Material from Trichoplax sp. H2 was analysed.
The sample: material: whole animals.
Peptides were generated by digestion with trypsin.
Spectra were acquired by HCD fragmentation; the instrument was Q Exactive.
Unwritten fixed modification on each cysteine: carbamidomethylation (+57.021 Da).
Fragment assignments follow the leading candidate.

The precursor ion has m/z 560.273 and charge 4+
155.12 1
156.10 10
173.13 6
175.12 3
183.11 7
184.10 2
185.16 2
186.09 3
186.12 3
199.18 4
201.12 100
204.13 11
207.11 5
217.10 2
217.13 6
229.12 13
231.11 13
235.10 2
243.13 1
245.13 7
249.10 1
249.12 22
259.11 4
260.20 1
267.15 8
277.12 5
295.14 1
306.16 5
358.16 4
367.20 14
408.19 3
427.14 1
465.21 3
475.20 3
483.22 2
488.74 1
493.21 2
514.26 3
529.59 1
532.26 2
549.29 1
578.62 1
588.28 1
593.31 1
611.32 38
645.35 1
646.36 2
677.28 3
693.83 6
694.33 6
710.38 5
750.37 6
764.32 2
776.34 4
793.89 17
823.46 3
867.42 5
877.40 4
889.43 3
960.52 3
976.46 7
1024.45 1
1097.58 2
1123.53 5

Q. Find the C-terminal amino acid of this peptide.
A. Lysine (K).

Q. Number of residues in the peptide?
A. It has 18 residues.

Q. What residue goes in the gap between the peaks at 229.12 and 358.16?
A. Gap 129.04: glutamate (E), residue mass 129.04.

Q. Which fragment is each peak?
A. 186.12 y2-H2O+ | 201.12 a2+ | 204.13 y2+ | 207.11 internal-FS-CO | 217.10 internal-FS-H2O | 217.13 internal-PF-CO | 229.12 b2+ | 235.10 internal-FS | 243.13 internal-IE | 245.13 internal-PF | 249.12 y4-NH3++ | 259.11 internal-EF-H2O | 267.15 internal-FF-CO | 277.12 internal-EF | 295.14 internal-FF | 306.16 y5++ | 358.16 b3+ | 367.20 y3+ | 408.19 internal-PFY | 427.14 internal-CEH | 465.21 internal-PFYG | 514.26 y4+ | 529.59 y13+++ | 549.29 y9++ | 578.62 y14+++ | 611.32 y5+ | 693.83 y11++ | 694.33 y11++ M+1 | 710.38 y6+ | 750.37 y12++ | 793.89 y13++ | 823.46 y7+ | 867.42 y14++ | 960.52 y8+ | 1097.58 y9+

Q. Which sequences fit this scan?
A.
  DIEFFSLCEHHLVPFYGK (0.99)

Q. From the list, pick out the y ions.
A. y2, y3, y4, y5, y6, y7, y8, y9, y11, y12, y13 and y14.

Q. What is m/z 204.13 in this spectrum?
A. Peak m/z 204.13 -> y2+: the last 2 residues (GK), charge 1+.

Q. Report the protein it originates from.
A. GTP cyclohydrolase 1 (TRIADDRAFT_19344, B3RJS9, Trichoplax adhaerens), residues 128 to 145.

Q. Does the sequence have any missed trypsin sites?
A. There are none.